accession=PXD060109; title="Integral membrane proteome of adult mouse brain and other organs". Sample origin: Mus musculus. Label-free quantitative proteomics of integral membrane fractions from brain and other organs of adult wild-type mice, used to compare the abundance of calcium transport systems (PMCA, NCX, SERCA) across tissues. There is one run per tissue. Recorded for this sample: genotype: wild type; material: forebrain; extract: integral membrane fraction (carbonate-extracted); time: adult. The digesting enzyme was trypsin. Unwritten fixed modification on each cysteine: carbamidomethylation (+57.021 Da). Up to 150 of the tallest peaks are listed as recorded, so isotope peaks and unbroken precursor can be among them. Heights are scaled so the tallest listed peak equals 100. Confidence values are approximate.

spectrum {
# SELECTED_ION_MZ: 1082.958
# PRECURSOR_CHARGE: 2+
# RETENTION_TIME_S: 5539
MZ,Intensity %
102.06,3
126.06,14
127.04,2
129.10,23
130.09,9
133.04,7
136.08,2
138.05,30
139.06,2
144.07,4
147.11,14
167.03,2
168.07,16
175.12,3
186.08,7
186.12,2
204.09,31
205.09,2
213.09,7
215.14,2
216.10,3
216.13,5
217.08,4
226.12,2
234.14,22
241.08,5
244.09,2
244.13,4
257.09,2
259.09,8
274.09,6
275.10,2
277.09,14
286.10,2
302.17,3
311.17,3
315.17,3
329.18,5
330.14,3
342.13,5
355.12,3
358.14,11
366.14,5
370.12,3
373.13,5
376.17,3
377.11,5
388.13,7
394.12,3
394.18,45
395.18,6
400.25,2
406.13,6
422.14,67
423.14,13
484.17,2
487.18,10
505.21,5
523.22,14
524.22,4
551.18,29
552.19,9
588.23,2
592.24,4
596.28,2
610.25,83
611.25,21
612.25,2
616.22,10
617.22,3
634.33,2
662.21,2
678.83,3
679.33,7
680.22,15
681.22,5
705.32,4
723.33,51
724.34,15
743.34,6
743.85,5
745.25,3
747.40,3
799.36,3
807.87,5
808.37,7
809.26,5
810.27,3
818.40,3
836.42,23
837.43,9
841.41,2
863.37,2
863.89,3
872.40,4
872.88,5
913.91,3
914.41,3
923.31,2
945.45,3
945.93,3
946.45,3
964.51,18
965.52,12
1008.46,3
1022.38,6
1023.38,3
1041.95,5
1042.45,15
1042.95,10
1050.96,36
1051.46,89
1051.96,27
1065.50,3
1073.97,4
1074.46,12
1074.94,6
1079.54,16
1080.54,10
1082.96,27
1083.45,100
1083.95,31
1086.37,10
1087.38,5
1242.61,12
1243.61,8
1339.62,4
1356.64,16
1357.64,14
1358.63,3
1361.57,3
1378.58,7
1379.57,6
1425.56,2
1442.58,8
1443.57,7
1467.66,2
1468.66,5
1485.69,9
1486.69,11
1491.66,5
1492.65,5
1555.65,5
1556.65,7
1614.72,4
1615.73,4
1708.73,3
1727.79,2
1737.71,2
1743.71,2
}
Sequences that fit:
  [Gln->pyro-Glu]-QYM[Oxidation]EEENYDKIISECSK - very high
Chemical formula: C91H137N21O36S2
Matched intensity: 61%
Peak identities:
- 102.06: immonium E
- 129.10: y1-H2O+
- 130.09: y1-NH3+
- 133.04: immonium C(cam)
- 136.08: immonium Y
- 147.11: y1+
- 216.10: internal-EN-CO
- 216.13: y2-H2O+
- 217.08: internal-SE
- 234.14: y2+
- 241.08: internal-EE-H2O
- 244.09: internal-EN
- 244.13: internal-DK
- 257.09: b2-H2O+
- 259.09: internal-EE
- 275.10: b2+
- 277.09: internal-M[Oxidation]E
- 355.12: internal-EEN-H2O
- 358.14: b3-CH4SO+
- 373.13: internal-EEN
- 376.17: y3-H2O+
- 377.11: internal-SEC
- 394.18: y3+
- 395.18: y3+ iso1
- 406.13: internal-M[Oxidation]EE
- 422.14: b3+
- 423.14: b3+ iso1
- 487.18: b4-CH4SO+
- 505.21: y4-H2O+
- 523.22: y4+
- 524.22: y4+ iso1
- 551.18: b4+
- 552.19: b4+ iso1
- 592.24: y5-H2O+
- 610.25: y5+
- 611.25: y5+ iso1
- 616.22: b5-CH4SO+
- 617.22: b5-CH4SO+ iso1
- 662.21: b5-H2O+
- 678.83: y11++
- 680.22: b5+
- 681.22: b5+ iso1
- 705.32: y6-H2O+
- 723.33: y6+
- 724.34: y6+ iso1
- 743.34: y12++
- 743.85: y12++ iso1
- 799.36: y13-NH3++
- 807.87: y13++
- 808.37: y13++ iso1
- 809.26: b6+
- 818.40: y7-H2O+
- 836.42: y7+
- 837.43: y7+ iso1
- 863.37: y14-H2O++
- 872.40: y14++
- 923.31: b7+
- 964.51: y8+
- 965.52: y8+ iso1
- 1022.38: b8-CH4SO+
- 1023.38: b8-CH4SO+ iso1
- 1050.96: p-CH4SO++
- 1079.54: y9+
- 1080.54: y9+ iso1
- 1086.37: b8+
- 1087.38: b8+ iso1
- 1242.61: y10+
- 1243.61: y10+ iso1
- 1339.62: y11-NH3+
- 1356.64: y11+
- 1357.64: y11+ iso1
- 1358.63: y11+ iso2
- 1378.58: b11-CH4SO+
- 1379.57: b11-CH4SO+ iso1
- 1425.56: b11-NH3+
- 1442.58: b11+
- 1467.66: y12-H2O+
- 1468.66: y12-NH3+
- 1485.69: y12+
- 1486.69: y12+ iso1
- 1491.66: b12-CH4SO+
- 1555.65: b12+
- 1556.65: b12+ iso1
- 1614.72: y13+
- 1615.73: y13+ iso1